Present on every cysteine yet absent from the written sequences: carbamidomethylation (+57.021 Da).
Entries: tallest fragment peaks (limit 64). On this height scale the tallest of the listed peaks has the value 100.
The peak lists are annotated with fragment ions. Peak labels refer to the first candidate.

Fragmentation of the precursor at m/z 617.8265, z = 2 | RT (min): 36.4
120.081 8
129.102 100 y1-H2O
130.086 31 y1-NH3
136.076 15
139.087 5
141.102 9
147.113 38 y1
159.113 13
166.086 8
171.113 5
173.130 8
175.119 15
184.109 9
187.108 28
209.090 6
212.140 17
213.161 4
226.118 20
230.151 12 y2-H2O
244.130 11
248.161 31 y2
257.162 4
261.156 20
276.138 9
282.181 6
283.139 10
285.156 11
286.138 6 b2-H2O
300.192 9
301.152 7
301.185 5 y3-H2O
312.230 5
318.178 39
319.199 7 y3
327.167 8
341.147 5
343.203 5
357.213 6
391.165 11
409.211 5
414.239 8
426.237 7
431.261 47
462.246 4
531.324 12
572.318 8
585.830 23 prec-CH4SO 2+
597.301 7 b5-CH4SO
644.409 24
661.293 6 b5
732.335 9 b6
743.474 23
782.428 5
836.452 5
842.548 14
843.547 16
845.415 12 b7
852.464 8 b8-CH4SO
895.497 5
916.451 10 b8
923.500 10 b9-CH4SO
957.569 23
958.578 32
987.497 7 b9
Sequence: M[Oxidation]RIEDALAATK (prob. 99%)
PTMs: oxidation on M1
Formula: C51H91N15O18S
Mass error: -0.2 ppm
Matched intensity: 36%
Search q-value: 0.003
Precursor neutral mass: 1233.638 Da
Order not shown by the fragments: M1-D5

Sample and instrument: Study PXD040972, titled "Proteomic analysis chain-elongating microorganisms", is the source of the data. Conditions of this sample: organism: Clostridium kluyveri-dominated enrichment culture; material: cell pellet; medium: mineral medium. Peptides were generated by digestion with trypsin. Acquisition: HCD on Q Exactive.